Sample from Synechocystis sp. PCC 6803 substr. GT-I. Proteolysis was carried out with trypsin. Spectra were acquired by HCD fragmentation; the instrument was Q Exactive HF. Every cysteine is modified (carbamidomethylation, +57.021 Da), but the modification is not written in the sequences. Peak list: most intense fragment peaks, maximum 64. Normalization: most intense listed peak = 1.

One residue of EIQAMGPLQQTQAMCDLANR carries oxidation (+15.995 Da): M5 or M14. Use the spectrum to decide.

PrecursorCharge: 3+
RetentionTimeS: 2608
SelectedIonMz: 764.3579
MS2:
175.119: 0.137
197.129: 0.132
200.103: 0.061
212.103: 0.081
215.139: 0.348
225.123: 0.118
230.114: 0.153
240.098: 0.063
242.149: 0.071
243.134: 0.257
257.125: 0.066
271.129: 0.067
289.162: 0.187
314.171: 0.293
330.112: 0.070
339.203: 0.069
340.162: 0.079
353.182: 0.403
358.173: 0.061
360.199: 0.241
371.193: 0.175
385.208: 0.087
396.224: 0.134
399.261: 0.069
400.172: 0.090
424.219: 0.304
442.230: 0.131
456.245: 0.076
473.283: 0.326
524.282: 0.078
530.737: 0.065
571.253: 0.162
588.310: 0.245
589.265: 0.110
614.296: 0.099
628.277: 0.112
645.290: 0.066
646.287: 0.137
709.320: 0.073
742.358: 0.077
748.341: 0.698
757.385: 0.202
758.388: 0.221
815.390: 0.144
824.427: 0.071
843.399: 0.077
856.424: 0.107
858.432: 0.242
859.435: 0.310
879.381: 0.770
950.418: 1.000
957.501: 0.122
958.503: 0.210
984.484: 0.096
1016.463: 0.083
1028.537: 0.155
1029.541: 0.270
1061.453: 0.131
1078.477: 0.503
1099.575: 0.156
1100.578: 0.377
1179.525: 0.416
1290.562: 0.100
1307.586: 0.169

Localized to M5: EIQAM[Oxidation]GPLQQTQAMCDLANR. Agreement with y7 at 879.381, y8 at 950.418 and y9 at 1078.477 is found for M5 but not for M14.

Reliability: 0.99
Ions assigned:
- y8, 950.418
- y7, 879.381
- y6, 748.341
- y9, 1078.477
- y10, 1179.525
- b3-H2O, 353.182
- a2, 215.139
- y4, 473.283
- b4-H2O, 424.219
- b2, 243.134
- y5, 588.310
- y3, 360.199
- y2, 289.162
- b3, 371.193
- y11, 1307.586
- b5-H2O, 571.253
- internal QT, 230.114
- b6, 646.287
- y1, 175.119
- internal GPLQ, 396.224
- y9-NH3, 1061.453
- b4, 442.230
- b2-H2O, 225.123
- b6-H2O, 628.277
- b5, 589.265
- b8, 856.424
- y11-NH3, 1290.562
- b9, 984.484
- y18-NH3 2+, 1016.463
- internal QT-H2O, 212.103
- internal QQT-H2O, 340.162
- y12-H2O 2+, 709.320
- internal IQ, 242.149
- internal PLQ, 339.203
- internal QQ, 257.125
- y11-H2O 2+, 645.290
- y9-H2O 2+, 530.737
- internal QA, 200.103
- internal QQT, 358.173
Another precursor seems to contribute: LEAIAAVTPEDIQR, 2+, precursor 763.42. Ions: b3 314.171, y6 757.385, y7 858.432, y8 957.501, y9 1028.537, y10 1099.575